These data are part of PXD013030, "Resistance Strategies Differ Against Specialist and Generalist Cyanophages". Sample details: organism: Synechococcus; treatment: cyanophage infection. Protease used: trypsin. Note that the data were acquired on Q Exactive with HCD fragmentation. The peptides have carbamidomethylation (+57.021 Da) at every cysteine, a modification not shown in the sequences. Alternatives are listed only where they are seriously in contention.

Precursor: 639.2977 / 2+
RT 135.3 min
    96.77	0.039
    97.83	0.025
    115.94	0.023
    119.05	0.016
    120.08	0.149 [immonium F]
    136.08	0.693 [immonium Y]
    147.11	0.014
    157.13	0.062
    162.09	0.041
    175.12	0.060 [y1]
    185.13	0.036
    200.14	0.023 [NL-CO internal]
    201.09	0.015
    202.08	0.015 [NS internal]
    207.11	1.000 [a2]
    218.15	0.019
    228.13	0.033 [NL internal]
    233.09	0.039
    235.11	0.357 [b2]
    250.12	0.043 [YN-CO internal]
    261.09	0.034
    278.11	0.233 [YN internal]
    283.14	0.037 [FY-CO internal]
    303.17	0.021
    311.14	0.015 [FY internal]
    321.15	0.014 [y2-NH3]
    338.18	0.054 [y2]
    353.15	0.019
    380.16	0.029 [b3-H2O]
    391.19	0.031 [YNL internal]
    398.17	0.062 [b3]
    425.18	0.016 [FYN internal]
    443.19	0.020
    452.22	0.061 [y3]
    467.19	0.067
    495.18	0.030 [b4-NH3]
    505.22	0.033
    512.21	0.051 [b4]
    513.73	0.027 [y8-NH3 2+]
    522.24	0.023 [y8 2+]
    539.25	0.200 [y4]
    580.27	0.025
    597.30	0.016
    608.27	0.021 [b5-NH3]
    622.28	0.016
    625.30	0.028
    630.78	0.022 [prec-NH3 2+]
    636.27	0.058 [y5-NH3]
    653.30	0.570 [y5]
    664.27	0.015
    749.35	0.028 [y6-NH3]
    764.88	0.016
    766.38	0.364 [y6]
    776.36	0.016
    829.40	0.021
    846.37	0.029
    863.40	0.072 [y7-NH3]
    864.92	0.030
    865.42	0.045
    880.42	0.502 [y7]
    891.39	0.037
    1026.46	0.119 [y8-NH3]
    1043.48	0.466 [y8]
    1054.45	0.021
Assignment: SFYNLNSNYR
Certainty: very strong
Runners-up: none close
PTMs: none
Molecular formula: C57H80N16O18
Calculated monoisotopic mass: 1276.5836 Da
Explained intensity: 87%
Cleavages seen: 8 of 9
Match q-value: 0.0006
Order not fixed by the main ion series: S1-F2